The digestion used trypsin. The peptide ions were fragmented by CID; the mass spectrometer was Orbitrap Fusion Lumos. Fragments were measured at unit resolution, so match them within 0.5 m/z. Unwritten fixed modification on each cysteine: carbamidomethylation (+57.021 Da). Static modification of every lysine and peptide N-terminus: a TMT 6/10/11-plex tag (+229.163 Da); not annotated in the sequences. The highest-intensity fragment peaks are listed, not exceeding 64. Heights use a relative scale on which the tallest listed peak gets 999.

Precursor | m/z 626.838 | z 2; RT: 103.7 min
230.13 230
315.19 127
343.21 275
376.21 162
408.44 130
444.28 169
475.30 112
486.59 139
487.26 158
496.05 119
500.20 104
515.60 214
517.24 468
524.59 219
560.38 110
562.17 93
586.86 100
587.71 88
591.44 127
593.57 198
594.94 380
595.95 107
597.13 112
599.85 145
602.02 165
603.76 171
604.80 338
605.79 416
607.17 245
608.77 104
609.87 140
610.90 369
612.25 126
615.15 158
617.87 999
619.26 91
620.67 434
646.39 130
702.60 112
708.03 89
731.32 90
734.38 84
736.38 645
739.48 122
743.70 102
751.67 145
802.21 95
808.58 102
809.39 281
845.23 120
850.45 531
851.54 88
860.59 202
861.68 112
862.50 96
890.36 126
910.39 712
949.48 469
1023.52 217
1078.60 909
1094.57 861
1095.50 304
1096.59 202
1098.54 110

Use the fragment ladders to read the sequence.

The uncharged mass of the precursor at m/z 626.838 (2+) is 1251.661 Da.

y series, C-terminal residue first, counted from water plus a proton (19.018):
y(n) 517.24: +498.22 = unidentified residues
y(n) 646.39: +129.15 = E
y(n) 809.39: +163.00 = Y
y(n) 910.39: +101.00 = T
Beyond the last y ion, up to the whole peptide (MH+): 342.28 = L/I with the terminal +229.16

Reading from the N-terminal end, the b series starts at a proton (1.007):
b1 343.21: +342.20 = L/I with the terminal +229.16
b2 444.28: +101.07 = T
b4 736.38: +292.10 = a gap, perhaps E + Y
b5 850.45: +114.07 = N
b6 949.48: +99.03 = V
b7 1078.60: +129.12 = E
MH+ minus water minus the last b ion: 156.06 = R

Result: LTYENVER, 1251.666 Da (calculated). The masses do not tell L from I, so that choice is not read from the ladders.

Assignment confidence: 0.99
Marked peaks: 617.87 (p-18(2+)); 1078.60 (b7); 910.39 (y7); 736.38 (b4); 850.45 (b5); 949.48 (b6); 517.24 (y4); 809.39 (y6); 343.21 (b1); 444.28 (b2); 646.39 (y5); 315.19 (a1); 500.20 (y4-17); 851.54 (b5 isotope)